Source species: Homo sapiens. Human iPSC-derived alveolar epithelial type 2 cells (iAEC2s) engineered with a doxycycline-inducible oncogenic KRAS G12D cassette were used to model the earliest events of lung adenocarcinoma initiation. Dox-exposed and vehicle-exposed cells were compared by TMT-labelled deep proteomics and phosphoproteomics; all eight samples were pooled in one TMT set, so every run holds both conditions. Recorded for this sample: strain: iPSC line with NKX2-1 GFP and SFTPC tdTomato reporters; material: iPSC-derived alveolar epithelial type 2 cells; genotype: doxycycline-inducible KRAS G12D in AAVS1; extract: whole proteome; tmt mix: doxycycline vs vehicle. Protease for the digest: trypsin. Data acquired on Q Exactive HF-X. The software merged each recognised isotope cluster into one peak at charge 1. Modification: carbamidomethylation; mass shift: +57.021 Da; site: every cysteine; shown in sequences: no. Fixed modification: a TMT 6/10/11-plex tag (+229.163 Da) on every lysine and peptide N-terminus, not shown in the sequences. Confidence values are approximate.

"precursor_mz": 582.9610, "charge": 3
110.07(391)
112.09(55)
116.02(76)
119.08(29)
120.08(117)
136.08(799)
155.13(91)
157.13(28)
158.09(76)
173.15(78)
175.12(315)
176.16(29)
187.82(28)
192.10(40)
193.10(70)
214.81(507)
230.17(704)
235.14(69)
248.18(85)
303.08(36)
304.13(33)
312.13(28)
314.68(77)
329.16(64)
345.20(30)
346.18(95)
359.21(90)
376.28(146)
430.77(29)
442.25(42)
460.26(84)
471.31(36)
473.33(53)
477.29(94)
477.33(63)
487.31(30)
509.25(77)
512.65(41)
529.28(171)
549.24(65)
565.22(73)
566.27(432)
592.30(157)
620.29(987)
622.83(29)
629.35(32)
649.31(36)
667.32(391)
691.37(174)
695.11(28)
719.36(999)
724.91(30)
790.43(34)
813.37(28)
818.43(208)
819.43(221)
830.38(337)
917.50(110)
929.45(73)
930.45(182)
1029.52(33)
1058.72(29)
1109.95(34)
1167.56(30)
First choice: ETCVVVYTGYGNR
Chance of being right: 99%
Formula: C73[13C]4H120N19[15N]O24S | Matched intensity: 69% | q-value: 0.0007 | Stretches of unproven order: G11-N12
Fragment assignments: 112.09 = imm. R-NH3 | 136.08 = imm. Y | 158.09 = y1-NH3 | 175.12 = y1 | 230.17 = cleaved tag | 329.16 = y3-NH3 | 346.18 = y3 | 359.21 = b1 | 442.25 = b2-H2O | 460.26 = b2 | 509.25 = y4 | 549.24 = y5-NH3 | 566.27 = y5 | 592.30 = a3 | 620.29 = b3 | 649.31 = y6-H2O | 667.32 = y6 | 691.37 = a4 | 719.36 = b4 | 790.43 = a5 | 818.43 = b5 | 819.43 = b5 iso1 | 830.38 = y7 | 917.50 = b6 | 929.45 = y8